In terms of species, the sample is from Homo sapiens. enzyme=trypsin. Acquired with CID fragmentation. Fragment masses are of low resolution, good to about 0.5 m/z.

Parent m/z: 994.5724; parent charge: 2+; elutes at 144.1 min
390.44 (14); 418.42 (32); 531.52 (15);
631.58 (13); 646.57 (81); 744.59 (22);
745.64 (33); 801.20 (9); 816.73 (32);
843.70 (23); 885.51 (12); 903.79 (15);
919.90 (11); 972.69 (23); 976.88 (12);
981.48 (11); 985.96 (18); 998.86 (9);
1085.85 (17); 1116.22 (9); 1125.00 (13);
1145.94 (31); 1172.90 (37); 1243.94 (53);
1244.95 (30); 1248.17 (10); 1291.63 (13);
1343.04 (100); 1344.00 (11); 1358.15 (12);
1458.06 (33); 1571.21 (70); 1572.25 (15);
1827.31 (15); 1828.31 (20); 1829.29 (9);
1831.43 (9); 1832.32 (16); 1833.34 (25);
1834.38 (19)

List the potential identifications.
(tmtpro)-ILDVASLEVLNEVNR
Reliability: confident, 99%
Other contenders: none found

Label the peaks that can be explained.
1343.04 -> y_12, 646.57 -> b_3, 1571.21 -> y_14, 1243.94 -> y_11, 1172.90 -> y_10, 745.64 -> b_4, 1458.06 -> y_13, 418.42 -> b_1, 816.73 -> b_5, 1145.94 -> b_8, 843.70 -> y_7, 972.69 -> y_8, 744.59 -> y_6, 985.96 -> precursor-H2O²⁺, 1085.85 -> y_9, 903.79 -> b_6, 531.52 -> b_2, 1572.25 -> y_14 isotope, 390.44 -> a_1, 631.58 -> y_5, 1358.15 -> b_10, 1344.00 -> y_12 isotope, 998.86 -> b_7-H2O

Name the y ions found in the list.
y5, y6, y7, y8, y9, y10, y11, y12, y13 and y14.

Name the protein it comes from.
Stalled ribosome sensor GCN1 (GCN1, Q92616), residues 2635 to 2649.

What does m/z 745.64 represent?
The ion b_4 accounts for m/z 745.64: the first 4 residues (ILDV), charge 1+.